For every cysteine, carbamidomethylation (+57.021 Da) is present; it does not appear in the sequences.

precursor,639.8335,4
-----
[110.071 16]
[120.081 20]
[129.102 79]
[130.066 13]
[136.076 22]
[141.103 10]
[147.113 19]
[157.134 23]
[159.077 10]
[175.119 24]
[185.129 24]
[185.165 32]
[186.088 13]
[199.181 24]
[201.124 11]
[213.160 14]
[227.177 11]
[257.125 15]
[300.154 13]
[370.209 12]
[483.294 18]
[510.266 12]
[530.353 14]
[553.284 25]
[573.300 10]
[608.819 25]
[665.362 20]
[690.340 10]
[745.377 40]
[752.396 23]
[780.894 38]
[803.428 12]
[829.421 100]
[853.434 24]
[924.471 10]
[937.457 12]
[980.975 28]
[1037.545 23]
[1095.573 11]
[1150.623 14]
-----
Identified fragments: y14++ 829.421, y12++ 745.377, y13++ 780.894, y17++ 980.975, y10++ 608.819, y14+++ 553.284, a2 199.181, y1 175.119, internal IA 185.129, internal IA-CO 157.134, y11++ 665.362, b5 483.294, internal ANA 257.125, y4 530.353, internal AN 186.088, internal IANA 370.209, y16++ 937.457, b2 227.177, internal LS 201.124, y9++ 573.300
Possible sequences:
#1 IIANALSSEPACLAEIEEDKARR, 0.99
PTMs: only the fixed ones
Elemental formula: C107H182N32O38S
Theoretical neutral mass: 2555.3014 Da
Intensity explained: 56%
Bond coverage: 12 of 22
From protein: DNA-dependent protein kinase catalytic subunit (PRKDC, P78527)
Residues: 3336-3358
Organism: Homo sapiens
Observed mass: 2555.305 Da

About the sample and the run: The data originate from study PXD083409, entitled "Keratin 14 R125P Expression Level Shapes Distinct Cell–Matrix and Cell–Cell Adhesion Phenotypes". Biological source: Homo sapiens. Sample details: material: integrin adhesion complexes from keratinocytes; time: 72 h culture; extract: DTBP-crosslinked integrin adhesion complex isolation, in-gel trypsin digestion. The peptides result from digestion with trypsin. The measurements were made on Q Exactive HF.